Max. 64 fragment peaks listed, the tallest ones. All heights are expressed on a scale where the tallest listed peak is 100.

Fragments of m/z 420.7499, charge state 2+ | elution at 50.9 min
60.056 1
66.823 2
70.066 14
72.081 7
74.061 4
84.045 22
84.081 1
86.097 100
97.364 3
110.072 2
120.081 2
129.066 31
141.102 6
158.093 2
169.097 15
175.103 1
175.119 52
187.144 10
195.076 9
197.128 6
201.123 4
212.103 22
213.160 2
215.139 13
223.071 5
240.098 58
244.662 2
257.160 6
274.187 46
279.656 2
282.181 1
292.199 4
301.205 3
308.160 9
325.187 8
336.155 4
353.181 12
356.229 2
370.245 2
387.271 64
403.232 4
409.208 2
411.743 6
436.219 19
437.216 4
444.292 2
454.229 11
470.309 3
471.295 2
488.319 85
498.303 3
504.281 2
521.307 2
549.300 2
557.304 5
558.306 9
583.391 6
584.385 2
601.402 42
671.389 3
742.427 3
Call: [Gln->pyro-Glu]-QQLTLVR
How sure: firm, 99%
PTMs: cyclisation to pyroglutamate on the N-terminus; Elemental formula: C37H65N11O11; Calculated mass: 839.4865 Da; Explained intensity: 81%; Backbone bonds with an ion: 5 of 6; Observed mass: 839.485 Da
Interpreted peaks: 72.081 V immonium | 74.061 T immonium | 84.045 a1 | 86.097 L/I immonium | 158.093 y1-NH3 | 175.119 y1 | 187.144 int LT-CO | 197.128 int LT-H2O | 212.103 a2 | 213.160 int LV | 215.139 int LT | 223.071 b2-NH3 | 240.098 b2 | 244.662 y4^2 | 257.160 y2-NH3 | 274.187 y2 | 292.199 y5-H2O^2 | 301.205 y5^2 | 325.187 a3 | 336.155 b3-NH3 | 353.181 b3 | 356.229 y6-H2O^2 | 370.245 y3-NH3 | 387.271 y3 | 411.743 precursor-H2O^2 | 436.219 b4-H2O | 454.229 b4 | 470.309 y4-H2O | 471.295 y4-NH3 | 488.319 y4 | 549.300 b5-H2O | 583.391 y5-H2O | 601.402 y5

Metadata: Source species: Paracoccus denitrificans SD1. Conditions of this sample: material: cells. For digestion, trypsin was used. Spectra were recorded on Orbitrap Exploris 480 using HCD fragmentation.